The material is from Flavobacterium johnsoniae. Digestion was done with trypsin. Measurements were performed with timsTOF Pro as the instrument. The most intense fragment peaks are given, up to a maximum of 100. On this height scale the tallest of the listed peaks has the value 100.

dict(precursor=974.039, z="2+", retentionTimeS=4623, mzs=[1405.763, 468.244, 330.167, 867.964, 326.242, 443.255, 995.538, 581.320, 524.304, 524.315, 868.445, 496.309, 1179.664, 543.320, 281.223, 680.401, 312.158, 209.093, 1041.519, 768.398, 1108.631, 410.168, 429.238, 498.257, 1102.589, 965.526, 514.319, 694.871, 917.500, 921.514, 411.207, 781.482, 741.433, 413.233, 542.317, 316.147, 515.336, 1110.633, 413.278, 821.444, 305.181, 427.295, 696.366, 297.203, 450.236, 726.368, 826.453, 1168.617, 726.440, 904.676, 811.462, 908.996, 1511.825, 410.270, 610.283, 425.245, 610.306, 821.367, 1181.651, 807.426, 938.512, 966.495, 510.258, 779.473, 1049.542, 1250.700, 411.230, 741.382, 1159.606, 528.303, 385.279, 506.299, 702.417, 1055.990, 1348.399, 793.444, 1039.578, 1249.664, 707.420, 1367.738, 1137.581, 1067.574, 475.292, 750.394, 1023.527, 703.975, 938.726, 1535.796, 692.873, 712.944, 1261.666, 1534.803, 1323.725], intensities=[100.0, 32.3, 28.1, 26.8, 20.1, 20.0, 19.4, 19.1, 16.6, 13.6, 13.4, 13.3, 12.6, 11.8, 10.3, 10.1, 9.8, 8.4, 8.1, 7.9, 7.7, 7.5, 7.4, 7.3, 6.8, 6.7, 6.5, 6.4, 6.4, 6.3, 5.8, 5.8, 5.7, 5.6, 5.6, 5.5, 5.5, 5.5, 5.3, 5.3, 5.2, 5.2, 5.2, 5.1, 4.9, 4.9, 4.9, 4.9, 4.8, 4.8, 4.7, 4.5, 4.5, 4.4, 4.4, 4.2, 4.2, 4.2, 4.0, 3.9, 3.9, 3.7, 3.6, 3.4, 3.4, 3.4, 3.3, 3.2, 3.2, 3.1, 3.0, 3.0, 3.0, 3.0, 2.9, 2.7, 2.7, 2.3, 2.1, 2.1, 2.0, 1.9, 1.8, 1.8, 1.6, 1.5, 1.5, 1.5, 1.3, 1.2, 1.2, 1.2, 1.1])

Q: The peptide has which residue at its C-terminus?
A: Lysine, K.

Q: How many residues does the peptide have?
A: Its length is 18 residues.

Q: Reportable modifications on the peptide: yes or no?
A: Nope.

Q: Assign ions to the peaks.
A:
- y3+ +TGK, 305.181
- y4+ +Y, 468.244
- y5+ +I, 581.320
- y6+ +V, 680.401
- y7+ +V, 779.473
- y9+ +SE, 995.538
- y10+ +L, 1108.631
- y11+ +A, 1179.664
- y13+ +PE, 1405.763
- y14+ +E, 1534.803
- y16++ +LS, 867.964
- y17++ +V, 917.500
- b3+ +IVL, 326.242
- b4+ +S, 413.278
- b5+ +E, 542.317
- b10+, 1039.578
- b11+ +E, 1168.617
- y4-H2O+, 450.236
- y13-NH3++, 694.871
- y17-NH3++, 908.996
- b5-H2O+, 524.304
- b7-H2O+, 750.394
- b8-H2O+, 821.444
- b12-H2O+, 1249.664
- a4+, 385.279
- precursor-NH3++, 965.526
- int(LSE-H2O), 312.158
- int(LSE), 330.167
- int(VLSE), 429.238
- int(VVIY), 475.292
- int(PEALS), 498.257
- y14+ isotope, 1535.796

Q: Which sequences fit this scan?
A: IVLSEPEALSEVVIYTGK
Conf.: 0.99

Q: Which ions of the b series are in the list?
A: b3, b4, b5, b10 and b11.

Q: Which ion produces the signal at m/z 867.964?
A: The ion observed at m/z 867.964 is y16++. It represents the last 16 residues (LSEPEALSEVVIYTGK), charge 2+.

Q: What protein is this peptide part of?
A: CarboxypepD_reg-like domain-containing protein (SAMN05444388_101465, A0A1M5GLI3), residues 102 to 119.

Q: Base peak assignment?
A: m/z 1405.763 is assigned as y13+, that is, the last 13 residues (PEALSEVVIYTGK), charge 1+.